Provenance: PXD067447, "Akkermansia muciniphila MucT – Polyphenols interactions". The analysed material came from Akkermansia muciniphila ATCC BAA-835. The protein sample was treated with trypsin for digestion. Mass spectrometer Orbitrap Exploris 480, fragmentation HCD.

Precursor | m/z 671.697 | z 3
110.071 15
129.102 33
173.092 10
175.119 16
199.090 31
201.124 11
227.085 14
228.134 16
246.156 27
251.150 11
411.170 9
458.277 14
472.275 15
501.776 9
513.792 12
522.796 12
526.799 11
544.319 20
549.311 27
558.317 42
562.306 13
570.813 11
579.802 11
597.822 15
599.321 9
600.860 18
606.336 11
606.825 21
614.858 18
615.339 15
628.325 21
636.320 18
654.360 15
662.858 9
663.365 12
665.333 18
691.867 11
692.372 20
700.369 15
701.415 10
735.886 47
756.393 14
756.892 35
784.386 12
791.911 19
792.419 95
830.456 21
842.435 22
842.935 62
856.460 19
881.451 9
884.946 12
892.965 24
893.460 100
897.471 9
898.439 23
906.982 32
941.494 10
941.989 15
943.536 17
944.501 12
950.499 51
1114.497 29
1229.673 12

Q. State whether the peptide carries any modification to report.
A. No, none.

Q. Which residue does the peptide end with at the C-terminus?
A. R, arginine.

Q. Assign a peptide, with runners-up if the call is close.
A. ISTQLAQLRQEGVVEDAR (very high)

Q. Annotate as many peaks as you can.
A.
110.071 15 unassigned
129.102 33 unassigned
173.092 10 unassigned
175.119 16 y1
199.090 31 unassigned
201.124 11 b2
227.085 14 unassigned
228.134 16 unassigned
246.156 27 y2
251.150 11 unassigned
411.170 9 unassigned
458.277 14 unassigned
472.275 15 unassigned
501.776 9 unassigned
513.792 12 unassigned
522.796 12 unassigned
526.799 11 unassigned
544.319 20 unassigned
549.311 27 unassigned
558.317 42 unassigned
562.306 13 unassigned
570.813 11 unassigned
579.802 11 y10++
597.822 15 unassigned
599.321 9 unassigned
600.860 18 unassigned
606.336 11 unassigned
606.825 21 unassigned
614.858 18 unassigned
615.339 15 unassigned
628.325 21 unassigned
636.320 18 unassigned
654.360 15 b12-H2O++
662.858 9 unassigned
663.365 12 b12++
665.333 18 unassigned
691.867 11 unassigned
692.372 20 unassigned
700.369 15 y12++
701.415 10 unassigned
735.886 47 y13++
756.393 14 unassigned
756.892 35 unassigned
784.386 12 unassigned
791.911 19 unassigned
792.419 95 unassigned
830.456 21 unassigned
842.435 22 unassigned
842.935 62 unassigned
856.460 19 y15++
881.451 9 unassigned
884.946 12 unassigned
892.965 24 unassigned
893.460 100 unassigned
897.471 9 unassigned
898.439 23 unassigned
906.982 32 y16++
941.494 10 y17-H2O++
941.989 15 y17-NH3++
943.536 17 unassigned
944.501 12 unassigned
950.499 51 y17++
1114.497 29 unassigned
1229.673 12 unassigned

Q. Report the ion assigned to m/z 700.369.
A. m/z 700.369 is identified as y12++, representing the last 12 residues (QLRQEGVVEDAR), charge 2+.

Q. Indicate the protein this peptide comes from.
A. Transcriptional regulator, ArsR family (Amuc_1067, B2UR08), residues 44 to 61.

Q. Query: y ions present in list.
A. y1, y2, y10, y12, y13, y15, y16 and y17.